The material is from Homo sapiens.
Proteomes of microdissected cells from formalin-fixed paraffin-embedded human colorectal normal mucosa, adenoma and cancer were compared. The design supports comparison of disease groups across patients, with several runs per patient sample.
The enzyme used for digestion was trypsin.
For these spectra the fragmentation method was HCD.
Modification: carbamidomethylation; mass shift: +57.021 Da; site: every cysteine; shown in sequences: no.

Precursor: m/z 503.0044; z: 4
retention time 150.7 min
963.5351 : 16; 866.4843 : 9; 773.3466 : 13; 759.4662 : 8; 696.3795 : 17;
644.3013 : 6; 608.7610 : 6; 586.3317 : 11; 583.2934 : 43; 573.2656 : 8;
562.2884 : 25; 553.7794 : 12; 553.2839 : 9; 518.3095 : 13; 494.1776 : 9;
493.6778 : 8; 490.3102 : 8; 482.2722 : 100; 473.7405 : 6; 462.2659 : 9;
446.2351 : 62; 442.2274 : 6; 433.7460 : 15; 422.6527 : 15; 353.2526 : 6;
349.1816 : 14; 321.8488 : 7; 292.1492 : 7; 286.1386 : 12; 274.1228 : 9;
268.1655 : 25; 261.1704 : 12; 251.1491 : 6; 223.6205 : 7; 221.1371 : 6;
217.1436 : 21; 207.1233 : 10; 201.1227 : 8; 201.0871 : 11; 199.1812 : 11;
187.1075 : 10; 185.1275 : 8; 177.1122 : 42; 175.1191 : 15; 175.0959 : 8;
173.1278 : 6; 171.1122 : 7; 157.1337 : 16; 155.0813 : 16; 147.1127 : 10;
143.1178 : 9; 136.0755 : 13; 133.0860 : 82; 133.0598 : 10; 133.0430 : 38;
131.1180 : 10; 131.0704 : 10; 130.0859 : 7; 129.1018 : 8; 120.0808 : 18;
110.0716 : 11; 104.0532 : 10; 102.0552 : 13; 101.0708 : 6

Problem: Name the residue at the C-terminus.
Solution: Arginine, i.e. R.

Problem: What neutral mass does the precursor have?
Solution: 2007.988 Da, from (m/z − 1.00728) × 4.

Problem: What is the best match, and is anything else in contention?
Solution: LGDVGMAELCPGLLHPSSR, probability 0.99

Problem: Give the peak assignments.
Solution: immonium E 102.0552; immonium M 104.0532; immonium H 110.0716; immonium C(cam) 133.0430; a2 143.1178; int(PG) 155.0813; b2 171.1122; y3^2 175.0959; y1 175.1191; int(AE) 201.0871; y4^2 223.6205; int(LH) 251.1491; int(PGL) 268.1655; int(LC) 274.1228; b3 286.1386; y5^2 292.1492; y9^3 321.8488; y3 349.1816; y8^2 433.7460; b5 442.2274; y4 446.2351; y9^2 482.2722; int(PGLLH) 518.3095; y10-H2O^2 553.2839; y10-NH3^2 553.7794; y10^2 562.2884; b6 573.2656; y5 583.2934; b7 644.3013; y6 696.3795; b8 773.3466; y8 866.4843; y9 963.5351

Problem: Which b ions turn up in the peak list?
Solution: b2, b3, b5, b6, b7 and b8.

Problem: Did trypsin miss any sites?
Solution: None.

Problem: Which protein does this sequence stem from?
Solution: Ribonuclease inhibitor (RNH1, P13489), residues 239 to 257.

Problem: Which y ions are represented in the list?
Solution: y1, y3, y4, y5, y6, y8, y9 and y10.